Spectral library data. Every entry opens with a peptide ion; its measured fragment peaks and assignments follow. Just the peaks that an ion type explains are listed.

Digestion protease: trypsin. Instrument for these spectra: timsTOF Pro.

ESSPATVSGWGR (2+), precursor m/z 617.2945
1017.502 = 8 "y10"
930.471 = 72 "y9"
912.467 = 22 "y9-H2O"
833.422 = 65 "y8"
815.405 = 10 "y8-H2O"
762.385 = 100 "y7"
744.370 = 7 "y7-H2O"
661.344 = 62 "y6"
562.269 = 82 "y5"
555.237 = 5 "b6-H2O"
545.248 = 5 "y5-NH3"
475.237 = 32 "y4"
465.741 = 10 "y9++"
418.214 = 6 "y3"
408.206 = 7 "y8-H2O++"
Confidence in the match: confident